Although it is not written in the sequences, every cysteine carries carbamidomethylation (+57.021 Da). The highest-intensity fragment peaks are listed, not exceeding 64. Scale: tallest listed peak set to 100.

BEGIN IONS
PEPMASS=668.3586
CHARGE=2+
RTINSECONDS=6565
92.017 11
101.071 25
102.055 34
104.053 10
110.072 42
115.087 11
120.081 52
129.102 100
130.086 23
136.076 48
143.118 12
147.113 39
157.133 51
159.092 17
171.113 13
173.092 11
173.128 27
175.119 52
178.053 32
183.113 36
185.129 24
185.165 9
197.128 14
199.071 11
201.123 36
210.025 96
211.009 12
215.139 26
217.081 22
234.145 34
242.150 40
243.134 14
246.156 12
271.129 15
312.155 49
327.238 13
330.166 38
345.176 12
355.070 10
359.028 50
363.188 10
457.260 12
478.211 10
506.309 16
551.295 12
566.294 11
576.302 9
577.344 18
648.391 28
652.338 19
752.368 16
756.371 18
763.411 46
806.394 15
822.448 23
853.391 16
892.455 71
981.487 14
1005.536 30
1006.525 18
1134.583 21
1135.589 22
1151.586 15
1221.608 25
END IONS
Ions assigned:
147.113	y1
234.145	y2
363.188	y3
478.211	y4
853.391	y7
981.487	y8
1151.586	y10
576.302	y10++
185.129	b2
242.150	b3
129.102	y1-H2O
130.086	y1-NH3
345.176	y3-H2O
157.133	a2
102.055	Imm-E
120.081	Imm-F
Likeliest peptide: ALGLKDIFDESK (very strong)
PTMs: none | Monoisotopic mass: 1334.7082 Da | Intensity explained: 29% | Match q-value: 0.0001 | Observed mass: 1334.703 Da | Order not shown by the fragments: A1-L2, D6-F8
Probably co-isolated: ISEIEDAAFLAR (2+, m/z 667.85): y1 175.119, b2 201.123, y2 246.156, b3 330.166, y4 506.309, y5 577.344, y7 763.411, y8 892.455, y9 1005.536, y10 1134.583, y11 1221.608

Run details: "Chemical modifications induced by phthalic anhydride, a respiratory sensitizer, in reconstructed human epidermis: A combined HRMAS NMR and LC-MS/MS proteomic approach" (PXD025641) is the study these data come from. Sampled organism(s): Homo sapiens. The sample: material: reconstructed human epidermis; treatment: phthalic anhydride (13C). The peptides result from digestion with trypsin. Instrument used: Q Exactive HF.